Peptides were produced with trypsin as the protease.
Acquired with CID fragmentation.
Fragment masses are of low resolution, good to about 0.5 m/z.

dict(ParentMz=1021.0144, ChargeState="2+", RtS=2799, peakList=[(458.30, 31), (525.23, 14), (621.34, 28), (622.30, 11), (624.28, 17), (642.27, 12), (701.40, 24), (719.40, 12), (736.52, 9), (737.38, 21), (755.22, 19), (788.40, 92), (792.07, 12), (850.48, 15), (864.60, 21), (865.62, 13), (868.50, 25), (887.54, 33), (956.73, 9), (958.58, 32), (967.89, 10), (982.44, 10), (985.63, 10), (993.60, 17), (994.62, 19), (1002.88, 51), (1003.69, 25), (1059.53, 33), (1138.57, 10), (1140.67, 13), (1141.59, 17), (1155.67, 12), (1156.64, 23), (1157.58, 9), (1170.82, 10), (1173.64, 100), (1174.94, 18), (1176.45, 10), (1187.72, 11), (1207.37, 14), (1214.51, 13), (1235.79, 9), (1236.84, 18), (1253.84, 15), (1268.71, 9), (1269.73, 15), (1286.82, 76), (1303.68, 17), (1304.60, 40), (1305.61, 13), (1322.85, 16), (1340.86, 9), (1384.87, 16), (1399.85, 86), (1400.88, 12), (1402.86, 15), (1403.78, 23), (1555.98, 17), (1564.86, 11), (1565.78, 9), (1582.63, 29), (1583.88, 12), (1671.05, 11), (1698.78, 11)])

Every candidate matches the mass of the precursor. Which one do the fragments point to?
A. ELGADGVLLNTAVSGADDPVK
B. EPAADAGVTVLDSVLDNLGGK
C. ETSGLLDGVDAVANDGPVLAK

A. How many b and y ions does each candidate match? 20 for A, 1 for B and 3 for C.

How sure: almost certain
Fragment matches: 458.30 y4, 525.23 b6-18, 624.28 b7-18, 642.27 b7, 701.40 y7, 737.38 b8-18, 788.40 y8, 850.48 b9-18, 868.50 b9, 887.54 y9, 956.73 y20(2+), 958.58 y10, 982.44 b10, 1059.53 y11, 1156.64 y12-17, 1157.58 y12-17 isotope, 1173.64 y12, 1235.79 b13-18, 1253.84 b13, 1268.71 y13-18, 1269.73 y13-17, 1286.82 y13, 1322.85 b14-18, 1340.86 b14, 1399.85 y14, 1400.88 y14 isotope, 1555.98 y16, 1583.88 b17, 1671.05 y17, 1698.78 b18